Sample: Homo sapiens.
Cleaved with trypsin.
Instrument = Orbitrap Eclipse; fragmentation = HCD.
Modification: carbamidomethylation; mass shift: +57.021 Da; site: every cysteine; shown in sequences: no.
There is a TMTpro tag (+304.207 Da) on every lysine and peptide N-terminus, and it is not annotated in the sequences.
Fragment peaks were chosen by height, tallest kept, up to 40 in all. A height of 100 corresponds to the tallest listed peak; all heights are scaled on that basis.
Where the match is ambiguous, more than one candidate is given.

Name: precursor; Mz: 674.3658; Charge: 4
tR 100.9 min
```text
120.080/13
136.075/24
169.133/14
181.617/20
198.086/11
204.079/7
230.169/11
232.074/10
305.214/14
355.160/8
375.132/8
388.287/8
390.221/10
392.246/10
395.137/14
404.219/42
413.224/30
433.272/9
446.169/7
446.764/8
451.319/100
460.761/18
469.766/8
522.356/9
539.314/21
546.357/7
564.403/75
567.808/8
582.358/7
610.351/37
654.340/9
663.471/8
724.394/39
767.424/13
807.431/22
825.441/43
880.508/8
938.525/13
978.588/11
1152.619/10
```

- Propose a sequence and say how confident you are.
  SFANTLVDVCAYAGSGNVLK, near certain, 99%

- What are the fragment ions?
  120.080 -> immonium F; 136.075 -> immonium Y; 204.079 -> internal CA-CO; 232.074 -> internal CA; 305.214 -> whole tag; 375.132 -> internal DVC; 392.246 -> b_1; 395.137 -> internal CAY; 446.169 -> internal DVCA; 451.319 -> y_1; 539.314 -> b_2; 564.403 -> y_2; 582.358 -> a_3; 610.351 -> b_3; 663.471 -> y_3; 724.394 -> b_4; 807.431 -> b_5-H2O; 825.441 -> b_5; 938.525 -> b_6; 978.588 -> y_7; 1152.619 -> b_8